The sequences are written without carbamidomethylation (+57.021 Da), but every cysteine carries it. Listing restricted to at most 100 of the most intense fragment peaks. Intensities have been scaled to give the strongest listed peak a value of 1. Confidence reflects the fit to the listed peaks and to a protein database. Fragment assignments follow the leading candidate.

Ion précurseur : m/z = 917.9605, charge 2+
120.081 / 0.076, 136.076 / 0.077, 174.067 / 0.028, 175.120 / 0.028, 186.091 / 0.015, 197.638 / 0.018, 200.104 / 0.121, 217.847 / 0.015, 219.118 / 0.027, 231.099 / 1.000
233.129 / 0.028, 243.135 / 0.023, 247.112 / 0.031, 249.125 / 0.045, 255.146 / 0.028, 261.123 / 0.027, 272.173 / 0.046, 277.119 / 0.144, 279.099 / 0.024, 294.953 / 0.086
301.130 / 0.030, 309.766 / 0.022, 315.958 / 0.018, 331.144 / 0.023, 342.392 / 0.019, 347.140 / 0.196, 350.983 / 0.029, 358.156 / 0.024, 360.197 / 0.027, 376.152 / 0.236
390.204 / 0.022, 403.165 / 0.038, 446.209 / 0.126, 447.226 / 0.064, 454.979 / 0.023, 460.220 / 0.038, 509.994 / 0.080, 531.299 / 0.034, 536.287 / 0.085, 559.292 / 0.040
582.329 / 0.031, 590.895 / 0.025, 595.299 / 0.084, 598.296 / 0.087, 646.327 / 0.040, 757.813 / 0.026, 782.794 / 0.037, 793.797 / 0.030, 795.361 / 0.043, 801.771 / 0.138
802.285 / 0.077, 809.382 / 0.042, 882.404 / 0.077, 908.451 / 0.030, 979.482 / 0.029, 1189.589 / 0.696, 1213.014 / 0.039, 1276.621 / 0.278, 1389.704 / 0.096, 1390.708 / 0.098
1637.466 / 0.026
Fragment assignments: y1 = 175.120, y2 = 272.173, y4 = 536.287, y7 = 795.361, y8 = 882.404, y11 = 1189.589, y11++ = 595.299, y12 = 1276.621, y13 = 1389.704, b2 = 200.104, b3 = 347.140, b4 = 446.209, b5 = 559.292, b6 = 646.327, y2-NH3 = 255.146, b6-CH4SO = 582.329, a5 = 531.299, internal M(+15.99)V-CO = 219.118, internal YP-CO = 233.129, internal M(+15.99)V = 247.112, internal YP = 261.123, internal M(+15.99)VL = 360.197, internal M(+15.99)VLS = 447.226, imm Y = 136.076, y13 isotope = 1390.708
Likeliest peptide: AQM(+15.99)VLSPPLSGSDTYPR - 99%
PTMs: oxidation on M3
Calculated monoisotopic mass: 1833.8931 Da
Explained intensity: 48%
Order not fixed by the main ion series: A1-Q2, P7-L9, G11-D13, T14-Y15

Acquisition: The biological material was derived from Homo sapiens. The protease used was trypsin. MS2 fragmentation method: HCD.